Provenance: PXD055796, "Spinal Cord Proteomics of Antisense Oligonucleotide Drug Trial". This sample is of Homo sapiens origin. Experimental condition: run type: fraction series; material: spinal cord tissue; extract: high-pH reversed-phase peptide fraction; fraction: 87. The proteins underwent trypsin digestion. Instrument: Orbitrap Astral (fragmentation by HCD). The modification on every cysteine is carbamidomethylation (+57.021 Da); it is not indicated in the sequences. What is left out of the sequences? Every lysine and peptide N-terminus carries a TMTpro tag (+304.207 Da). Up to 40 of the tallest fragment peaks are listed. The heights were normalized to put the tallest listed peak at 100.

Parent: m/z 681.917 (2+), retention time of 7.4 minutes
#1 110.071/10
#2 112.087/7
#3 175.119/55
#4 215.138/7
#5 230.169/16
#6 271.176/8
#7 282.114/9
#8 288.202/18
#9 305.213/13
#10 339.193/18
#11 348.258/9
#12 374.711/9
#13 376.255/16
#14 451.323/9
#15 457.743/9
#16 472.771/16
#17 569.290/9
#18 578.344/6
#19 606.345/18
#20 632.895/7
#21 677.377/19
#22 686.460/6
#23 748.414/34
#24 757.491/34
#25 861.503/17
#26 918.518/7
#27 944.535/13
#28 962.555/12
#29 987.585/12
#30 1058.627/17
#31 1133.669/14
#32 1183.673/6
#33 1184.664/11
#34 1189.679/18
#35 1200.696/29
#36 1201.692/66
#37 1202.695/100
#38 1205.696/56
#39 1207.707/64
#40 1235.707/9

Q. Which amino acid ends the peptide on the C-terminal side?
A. Arginine (R)

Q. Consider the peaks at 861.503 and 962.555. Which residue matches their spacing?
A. It works out to 101.052, which fits threonine (T) (residue mass 101.048).

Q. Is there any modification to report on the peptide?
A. No modifications to list.

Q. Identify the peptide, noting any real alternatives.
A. ATEAAITILR (high)

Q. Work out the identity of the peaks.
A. {"R-NH3 immonium": 112.087, "y1": 175.119, "y2-NH3": 271.176, "y2": 288.202, "whole tag": 305.213, "a1": 348.258, "b1": 376.255, "a3": 578.344, "b3": 606.345, "b4": 677.377, "y6": 686.460, "b5": 748.414, "y7": 757.491, "b6": 861.503, "b7-H2O": 944.535, "b7": 962.555, "y9": 987.585}